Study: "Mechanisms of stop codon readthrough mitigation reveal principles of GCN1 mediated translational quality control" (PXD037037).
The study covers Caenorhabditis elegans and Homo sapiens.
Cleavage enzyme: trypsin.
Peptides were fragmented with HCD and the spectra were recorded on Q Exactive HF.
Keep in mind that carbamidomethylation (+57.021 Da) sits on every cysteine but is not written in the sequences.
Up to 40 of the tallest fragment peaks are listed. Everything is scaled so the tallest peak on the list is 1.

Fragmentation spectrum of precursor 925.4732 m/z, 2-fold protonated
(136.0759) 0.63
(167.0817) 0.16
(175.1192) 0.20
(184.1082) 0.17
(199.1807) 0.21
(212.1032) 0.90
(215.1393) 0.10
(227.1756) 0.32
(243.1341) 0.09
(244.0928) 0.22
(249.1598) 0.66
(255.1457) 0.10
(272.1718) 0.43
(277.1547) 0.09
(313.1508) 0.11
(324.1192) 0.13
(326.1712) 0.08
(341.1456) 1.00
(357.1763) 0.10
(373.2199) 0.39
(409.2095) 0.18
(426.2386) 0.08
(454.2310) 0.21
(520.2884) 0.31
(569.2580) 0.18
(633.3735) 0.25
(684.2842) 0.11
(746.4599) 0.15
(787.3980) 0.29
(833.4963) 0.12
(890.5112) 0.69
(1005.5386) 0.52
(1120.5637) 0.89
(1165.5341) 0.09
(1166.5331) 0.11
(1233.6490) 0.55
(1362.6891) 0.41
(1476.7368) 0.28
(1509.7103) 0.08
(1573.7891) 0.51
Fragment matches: {"341.1456": "PNE internal", "212.1032": "PN internal", "1120.5637": "y10", "890.5112": "y8", "249.1598": "a2", "136.0759": "imm(Y)", "1233.6490": "y11", "1005.5386": "y9", "1573.7891": "y14", "272.1718": "y2", "1362.6891": "y12", "373.2199": "y3", "227.1756": "LL internal", "520.2884": "y4", "787.3980": "y14(2+)", "1476.7368": "y13", "633.3735": "y5", "244.0928": "NE internal", "199.1807": "LL-CO internal", "454.2310": "IPNE internal", "175.1192": "y1", "569.2580": "PNELD internal", "184.1082": "PN-CO internal", "746.4599": "y6", "833.4963": "y7", "684.2842": "PNELDD internal", "255.1457": "y2-NH3", "215.1393": "EL-CO internal", "357.1763": "NEL internal", "277.1547": "b2", "243.1341": "EL internal"}
Candidate: YIPNELDDGSLLFTPR [99%]
Mods: none
Chemical formula: C84H128N20O27
Calculated monoisotopic mass: 1848.9258 Da
Share of listed intensity explained: 91%
Bond coverage: 14 of 15
Species: Caenorhabditis elegans
Measured neutral mass: 1848.932 Da
Order taken from the database: Y1-I2